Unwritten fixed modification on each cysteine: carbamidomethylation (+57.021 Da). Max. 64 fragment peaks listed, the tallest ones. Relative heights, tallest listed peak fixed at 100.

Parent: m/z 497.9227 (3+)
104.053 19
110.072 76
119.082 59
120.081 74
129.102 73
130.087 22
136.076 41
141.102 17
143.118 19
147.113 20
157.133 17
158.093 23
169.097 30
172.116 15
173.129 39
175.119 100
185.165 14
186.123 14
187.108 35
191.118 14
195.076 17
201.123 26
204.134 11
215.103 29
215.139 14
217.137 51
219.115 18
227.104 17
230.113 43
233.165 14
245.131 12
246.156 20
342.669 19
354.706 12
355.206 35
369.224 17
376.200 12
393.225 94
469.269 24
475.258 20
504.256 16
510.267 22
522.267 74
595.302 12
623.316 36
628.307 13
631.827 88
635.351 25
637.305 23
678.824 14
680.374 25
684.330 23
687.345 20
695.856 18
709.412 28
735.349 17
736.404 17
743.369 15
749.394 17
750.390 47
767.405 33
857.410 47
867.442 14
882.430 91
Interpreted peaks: imm F at 120.081, y1-NH3 at 158.093, y1 at 175.119, b2 at 230.113, y2 at 246.156, y3-NH3 at 376.200, y3 at 393.225, y4-H2O at 504.256, y4 at 522.267, y10-NH3²⁺ at 623.316, y10²⁺ at 631.827, y5 at 635.351, y11-NH3²⁺ at 687.345, y11²⁺ at 695.856, b6 at 743.369, y6 at 749.394, b7 at 857.410
Proposed peptide: TQLRDENLEFAR
P(correct): 0.99
Modifications: none; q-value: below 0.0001; Source protein: Response regulator/GGDEF/GAF domain protein (MXAN_5053, Q1D2B5); Residues: 128-139; Precursor neutral mass: 1490.746 Da

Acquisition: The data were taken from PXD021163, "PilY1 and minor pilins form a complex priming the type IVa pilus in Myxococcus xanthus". Biological source: Myxococcus xanthus DK 1622. Conditions of this sample: strain: DK1622 derivative. The digesting enzyme was trypsin. Instrument | Q Exactive.